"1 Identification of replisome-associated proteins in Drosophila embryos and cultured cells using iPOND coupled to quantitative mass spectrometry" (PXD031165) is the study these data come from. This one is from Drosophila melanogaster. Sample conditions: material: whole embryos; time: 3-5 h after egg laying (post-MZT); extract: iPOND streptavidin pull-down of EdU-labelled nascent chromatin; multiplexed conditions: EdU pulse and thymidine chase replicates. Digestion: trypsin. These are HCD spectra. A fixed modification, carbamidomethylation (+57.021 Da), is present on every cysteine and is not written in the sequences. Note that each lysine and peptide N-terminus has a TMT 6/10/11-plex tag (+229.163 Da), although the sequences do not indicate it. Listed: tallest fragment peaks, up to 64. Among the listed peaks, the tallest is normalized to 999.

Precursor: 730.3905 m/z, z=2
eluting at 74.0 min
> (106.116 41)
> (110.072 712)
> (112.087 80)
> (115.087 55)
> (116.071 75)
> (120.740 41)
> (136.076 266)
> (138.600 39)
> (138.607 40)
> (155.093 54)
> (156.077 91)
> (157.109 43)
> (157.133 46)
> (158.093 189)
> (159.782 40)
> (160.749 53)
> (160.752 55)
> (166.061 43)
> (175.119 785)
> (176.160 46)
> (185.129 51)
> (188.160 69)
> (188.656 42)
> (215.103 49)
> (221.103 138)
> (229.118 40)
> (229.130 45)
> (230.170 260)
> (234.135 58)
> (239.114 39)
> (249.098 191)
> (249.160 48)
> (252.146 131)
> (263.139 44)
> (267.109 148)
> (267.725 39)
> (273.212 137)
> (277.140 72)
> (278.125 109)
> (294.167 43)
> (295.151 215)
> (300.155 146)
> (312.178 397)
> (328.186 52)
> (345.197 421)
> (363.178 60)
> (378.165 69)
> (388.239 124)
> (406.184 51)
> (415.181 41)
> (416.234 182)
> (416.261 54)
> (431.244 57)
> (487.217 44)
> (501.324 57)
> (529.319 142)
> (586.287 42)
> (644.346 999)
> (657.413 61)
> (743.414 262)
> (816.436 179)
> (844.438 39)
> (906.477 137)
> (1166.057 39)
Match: DALDVYIEHR, 0.99
Molecular formula: C62[13C]4H103N16[15N]O20 | Theoretical neutral mass: 1458.7670 Da | Share of listed intensity explained: 76% | Bonds covered: 8 of 9 | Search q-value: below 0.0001 | Taxon: Drosophila melanogaster | Observed mass: 1458.766 Da | Residues the ladder does not order: I7-E8
Peak identities:
> (106.116 41) <none>
> (110.072 712) <imm. H>
> (112.087 80) <imm. R-NH3>
> (115.087 55) <none>
> (116.071 75) <none>
> (120.740 41) <none>
> (136.076 266) <imm. Y>
> (138.600 39) <none>
> (138.607 40) <none>
> (155.093 54) <none>
> (156.077 91) <none>
> (157.109 43) <y1-H2O>
> (157.133 46) <int AL-CO>
> (158.093 189) <y1-NH3>
> (159.782 40) <none>
> (160.749 53) <none>
> (160.752 55) <none>
> (166.061 43) <none>
> (175.119 785) <y1>
> (176.160 46) <none>
> (185.129 51) <int AL>
> (188.160 69) <none>
> (188.656 42) <none>
> (215.103 49) <int DV>
> (221.103 138) <none>
> (229.118 40) <int LD>
> (229.130 45) <none>
> (230.170 260) <tag ion>
> (234.135 58) <none>
> (239.114 39) <int EH-CO>
> (249.098 191) <int EH-H2O>
> (249.160 48) <none>
> (252.146 131) <none>
> (263.139 44) <int VY>
> (267.109 148) <int EH>
> (267.725 39) <none>
> (273.212 137) <none>
> (277.140 72) <none>
> (278.125 109) <none>
> (294.167 43) <y2-H2O>
> (295.151 215) <y2-NH3>
> (300.155 146) <int ALD>
> (312.178 397) <y2>
> (328.186 52) <int LDV>
> (345.197 421) <b1>
> (363.178 60) <none>
> (378.165 69) <int DVY>
> (388.239 124) <a2>
> (406.184 51) <none>
> (415.181 41) <none>
> (416.234 182) <b2>
> (416.261 54) <none>
> (431.244 57) <none>
> (487.217 44) <none>
> (501.324 57) <a3>
> (529.319 142) <b3>
> (586.287 42) <none>
> (644.346 999) <b4>
> (657.413 61) <none>
> (743.414 262) <b5>
> (816.436 179) <y6>
> (844.438 39) <none>
> (906.477 137) <b6>
> (1166.057 39) <none>